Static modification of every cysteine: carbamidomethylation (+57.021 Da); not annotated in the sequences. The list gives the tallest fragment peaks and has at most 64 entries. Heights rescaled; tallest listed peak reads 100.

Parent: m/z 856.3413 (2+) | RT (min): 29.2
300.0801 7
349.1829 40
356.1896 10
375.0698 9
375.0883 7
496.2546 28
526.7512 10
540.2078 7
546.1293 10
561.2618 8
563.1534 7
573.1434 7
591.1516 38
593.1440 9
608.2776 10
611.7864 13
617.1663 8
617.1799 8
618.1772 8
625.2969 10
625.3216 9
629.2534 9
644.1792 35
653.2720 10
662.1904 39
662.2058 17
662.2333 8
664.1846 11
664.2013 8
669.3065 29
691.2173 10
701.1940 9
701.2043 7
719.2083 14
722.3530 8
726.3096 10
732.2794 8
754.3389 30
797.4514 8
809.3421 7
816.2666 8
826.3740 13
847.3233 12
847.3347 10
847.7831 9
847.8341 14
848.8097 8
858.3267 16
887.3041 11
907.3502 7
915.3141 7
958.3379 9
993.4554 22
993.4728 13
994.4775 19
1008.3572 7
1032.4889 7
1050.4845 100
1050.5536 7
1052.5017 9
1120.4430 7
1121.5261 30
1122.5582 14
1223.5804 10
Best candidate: Y(ph)MDTAGPAAEEFSSR
P(correct): 99%
Runners-up: none
Mods: phosphorylation on Y1
Elemental formula: C69H103N18O29PS
Monoisotopic mass: 1710.6597 Da
Intensity explained: 60%
Backbone bonds with an ion: 11 of 14
Protein match: Homeobox protein Hox-A13 (HOXA13, P31271)
Protein positions: 210-224
Taxon: Homo sapiens
Precursor neutral mass: 1710.668 Da
Peak annotations:
ion	m/z
y10	1050.48
y3	349.18
b5	662.19
b4	591.15
b5-H2O	644.18
y11	1121.53
y6	754.34
y13++	669.31
y4	496.25
y9	993.46
precursor-NH3++	847.83
b6	719.21
y12++	611.79
b8	887.30
a6	691.22
y5	625.30
y14-NH3++	726.31
precursor-H2O++	847.33
y5-NH3	608.28
b9	958.34
y11++	561.26
b7	816.27
a4	563.15
y10-H2O	1032.49
b4-H2O	573.14
b6-H2O	701.20

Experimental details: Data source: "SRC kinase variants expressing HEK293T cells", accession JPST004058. The sample was prepared from Homo sapiens. Experimental condition: strain: HEK293T; material: cell lysate; extract: TiO2 phosphopeptide enrichment. Enzymatic digestion was performed using trypsin.